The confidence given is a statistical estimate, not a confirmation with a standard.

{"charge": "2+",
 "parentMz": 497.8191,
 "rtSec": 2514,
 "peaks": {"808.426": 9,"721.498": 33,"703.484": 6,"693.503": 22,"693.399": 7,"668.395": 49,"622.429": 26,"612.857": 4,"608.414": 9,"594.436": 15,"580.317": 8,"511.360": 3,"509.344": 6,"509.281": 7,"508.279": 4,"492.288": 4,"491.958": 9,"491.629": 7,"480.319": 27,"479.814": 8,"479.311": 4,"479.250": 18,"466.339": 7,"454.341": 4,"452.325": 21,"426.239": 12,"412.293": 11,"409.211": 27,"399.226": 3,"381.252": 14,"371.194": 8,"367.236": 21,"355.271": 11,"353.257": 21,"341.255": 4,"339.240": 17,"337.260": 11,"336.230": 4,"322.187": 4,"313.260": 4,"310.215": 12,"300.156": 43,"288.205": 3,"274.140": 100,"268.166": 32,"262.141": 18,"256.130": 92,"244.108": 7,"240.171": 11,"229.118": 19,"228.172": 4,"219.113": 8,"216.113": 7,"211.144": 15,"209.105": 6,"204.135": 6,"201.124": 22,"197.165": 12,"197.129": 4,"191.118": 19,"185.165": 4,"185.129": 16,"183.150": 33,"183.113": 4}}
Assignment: KLLGPIVPGT (98%)
Calculated mass: 993.6223 Da | Explained intensity: 42% | Backbone bonds with an ion: 5 of 9 | Precursor neutral mass: 993.624 Da | Termini: one end was not made by the enzyme | Order not fixed by the main ion series: K1-L3, P8-T10
Peak labels: 256.130 = y3-H2O, 268.166 = int LGP, 274.140 = y3, 310.215 = int PIV, 337.260 = b3-H2O, 355.271 = b3, 367.236 = int GPIV, 381.252 = int LLGP, 412.293 = b4, 509.344 = b5, 594.436 = a6, 622.429 = b6, 693.503 = a7, 703.484 = b7-H2O, 721.498 = b7

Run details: The sample: organism: Escherichia coli prey with Bdellovibrio bacteriovorus predator; strain: B. bacteriovorus HD100 Δbd0875 on E. coli S17-1; material: empty bdelloplasts enriched by Percoll gradient; genotype: predator deletion of bd0875 (MIDAS adhesin). The peptides come from proteins digested with trypsin. How were the spectra acquired? On Q Exactive, using HCD.